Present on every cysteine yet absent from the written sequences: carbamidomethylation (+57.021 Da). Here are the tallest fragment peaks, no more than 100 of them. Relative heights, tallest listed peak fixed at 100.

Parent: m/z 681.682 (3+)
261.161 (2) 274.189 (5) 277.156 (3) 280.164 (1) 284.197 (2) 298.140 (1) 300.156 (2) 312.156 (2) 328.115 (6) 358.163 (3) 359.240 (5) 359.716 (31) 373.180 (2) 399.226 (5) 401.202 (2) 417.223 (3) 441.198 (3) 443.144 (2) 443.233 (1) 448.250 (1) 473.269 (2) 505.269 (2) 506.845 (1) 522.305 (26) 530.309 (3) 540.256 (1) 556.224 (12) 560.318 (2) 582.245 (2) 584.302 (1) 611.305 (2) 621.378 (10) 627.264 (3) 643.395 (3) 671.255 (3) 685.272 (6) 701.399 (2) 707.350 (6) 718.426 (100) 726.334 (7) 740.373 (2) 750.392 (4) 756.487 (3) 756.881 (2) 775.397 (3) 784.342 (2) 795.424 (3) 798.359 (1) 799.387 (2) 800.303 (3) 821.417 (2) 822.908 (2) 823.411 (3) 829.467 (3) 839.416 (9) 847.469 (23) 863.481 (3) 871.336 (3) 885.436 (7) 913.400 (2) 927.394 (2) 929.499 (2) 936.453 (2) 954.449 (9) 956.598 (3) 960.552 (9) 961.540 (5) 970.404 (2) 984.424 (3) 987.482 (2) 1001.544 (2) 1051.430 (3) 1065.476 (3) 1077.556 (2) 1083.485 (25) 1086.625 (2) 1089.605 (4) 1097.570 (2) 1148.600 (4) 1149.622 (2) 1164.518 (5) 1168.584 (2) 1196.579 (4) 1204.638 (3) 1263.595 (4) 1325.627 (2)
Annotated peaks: y3 +LAR = 359.240; y4 +Y = 522.305; y5 +V = 621.378; y6 +P = 718.426; y6^2 = 359.716; y7 +E = 847.469; y8 +L = 960.552; y9 +E = 1089.605; y10 +D = 1204.638; y14^2 = 822.908; b3 +VLA = 284.197; b4 +D = 399.226; b6 +PD = 611.305; b7 +D = 726.334; b8 +L = 839.416; b9 +D = 954.449; b10 +E = 1083.485; b11 +L = 1196.579; b12 +E = 1325.627; y6-17 = 701.399; y7-18 = 829.467; b8-18 = 821.417; b10-18 = 1065.476; a11 = 1168.584; YL internal = 277.156; LAD internal = 300.156; DPD internal = 328.115; LDE internal = 358.163; PDDL internal = 441.198; DPDD internal = 443.144; PDDLD internal = 556.224; PDDLDE internal = 685.272; y14^2 M+1 = 823.411
First choice: VLADPDDLDELEPVYLAR 99%
Mods: none | From protein: SCP2 domain-containing protein (MXAN_3475, Q1D6Q2) | Organism: Myxococcus xanthus | Order not shown by the fragments: V1-A3, P5-D6, L16-R18

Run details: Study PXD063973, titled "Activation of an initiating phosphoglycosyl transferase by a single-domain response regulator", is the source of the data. The sample was obtained from Myxococcus xanthus DK 1622. Sample details: strain: DK1622 background; material: cells. The peptides come from proteins digested with trypsin. For these measurements the instrument was Orbitrap Exploris 480 and fragmentation was done by HCD.